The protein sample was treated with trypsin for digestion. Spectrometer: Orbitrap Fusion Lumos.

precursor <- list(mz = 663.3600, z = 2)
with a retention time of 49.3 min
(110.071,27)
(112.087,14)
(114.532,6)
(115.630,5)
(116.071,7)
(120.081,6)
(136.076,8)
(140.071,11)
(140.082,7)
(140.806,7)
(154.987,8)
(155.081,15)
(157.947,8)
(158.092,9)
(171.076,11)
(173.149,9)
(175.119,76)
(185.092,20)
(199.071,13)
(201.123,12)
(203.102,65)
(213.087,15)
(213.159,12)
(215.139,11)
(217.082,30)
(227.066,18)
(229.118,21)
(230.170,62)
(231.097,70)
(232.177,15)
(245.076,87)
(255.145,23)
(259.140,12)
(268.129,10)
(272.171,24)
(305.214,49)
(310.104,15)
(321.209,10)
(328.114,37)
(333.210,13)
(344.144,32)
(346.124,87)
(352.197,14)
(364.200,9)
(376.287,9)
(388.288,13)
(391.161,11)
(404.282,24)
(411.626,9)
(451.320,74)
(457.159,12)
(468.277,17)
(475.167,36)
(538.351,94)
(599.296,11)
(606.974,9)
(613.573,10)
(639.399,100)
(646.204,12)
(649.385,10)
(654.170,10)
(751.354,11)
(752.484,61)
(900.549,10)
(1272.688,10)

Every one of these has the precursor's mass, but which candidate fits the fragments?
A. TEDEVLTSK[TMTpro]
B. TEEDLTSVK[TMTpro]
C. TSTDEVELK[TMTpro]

A, TEDEVLTSK[TMTpro]. The counts of b and y ions that match are 7 for A, 3 for B and 1 for C.

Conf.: 99%
Identified fragments:
y3: 639.399
y2: 538.351
ED internal: 245.076
b3: 346.124
y1: 451.320
b2: 231.097
a2: 203.102
y4: 752.484
intact tag: 305.214
b3-H2O: 328.114
b4: 475.167
DEV internal: 344.144
ED-CO internal: 217.082
EV internal: 229.118
ED-H2O internal: 227.066
b2-H2O: 213.087
EV-CO internal: 201.123
b4-H2O: 457.159
VL internal: 213.159
LT internal: 215.139